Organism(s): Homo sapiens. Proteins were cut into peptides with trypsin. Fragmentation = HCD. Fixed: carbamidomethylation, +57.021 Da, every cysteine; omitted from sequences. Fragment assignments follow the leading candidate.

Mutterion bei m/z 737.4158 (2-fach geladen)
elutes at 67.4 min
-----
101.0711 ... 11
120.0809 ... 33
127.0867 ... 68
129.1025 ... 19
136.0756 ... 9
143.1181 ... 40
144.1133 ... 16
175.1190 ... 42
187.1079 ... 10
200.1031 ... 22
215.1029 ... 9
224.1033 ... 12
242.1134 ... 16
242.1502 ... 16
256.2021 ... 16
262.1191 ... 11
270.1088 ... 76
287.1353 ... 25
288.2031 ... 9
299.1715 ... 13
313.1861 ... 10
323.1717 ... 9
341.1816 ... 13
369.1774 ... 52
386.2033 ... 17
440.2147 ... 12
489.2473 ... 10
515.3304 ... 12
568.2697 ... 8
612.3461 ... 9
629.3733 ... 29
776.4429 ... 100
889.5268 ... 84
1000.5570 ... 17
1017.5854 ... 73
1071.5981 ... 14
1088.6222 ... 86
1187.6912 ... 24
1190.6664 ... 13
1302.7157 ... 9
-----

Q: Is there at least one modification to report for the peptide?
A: Yes. To be listed: carbamylation on the N-terminus.

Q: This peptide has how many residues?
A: It contains 12 residues.

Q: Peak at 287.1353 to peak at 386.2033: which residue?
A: Gap of 99.0680 observed, consistent with residue mass 99.0684 for valine (V).

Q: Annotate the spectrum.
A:
y1 +R: 175.1190
y2 +L: 288.2031
y4 +NI: 515.3304
y5 +N: 629.3733
y6 +F: 776.4429
y7 +I: 889.5268
y8 +Q: 1017.5854
y9 +A: 1088.6222
y10 +V: 1187.6912
y11 +D: 1302.7157
b2 +[Carbamyl]-KD: 287.1353
b3 +V: 386.2033
y5-NH3: 612.3461
y8-NH3: 1000.5570
y9-NH3: 1071.5981
b2-NH3: 270.1088
b3-NH3: 369.1774
b4-NH3: 440.2147
b5-NH3: 568.2697
b6-NH3 2+: 341.1816
a1: 144.1133
int DV-CO: 187.1079
int AQ: 200.1031
int DV: 215.1029
int QI: 242.1502
int FN: 262.1191
int VAQ: 299.1715
int AQI: 313.1861
int IFNN: 489.2473
imm(Q): 101.0711
imm(F): 120.0809

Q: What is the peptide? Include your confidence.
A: [Carbamyl]-KDVAQIFNNILR
Estimated confidence: 0.99

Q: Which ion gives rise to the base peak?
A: m/z 776.4429 is due to y6, that is, the last 6 residues (FNNILR), charge 1+.

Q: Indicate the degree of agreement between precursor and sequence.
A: m/z calculated: 737.4123. Resulting error: +4.8 ppm.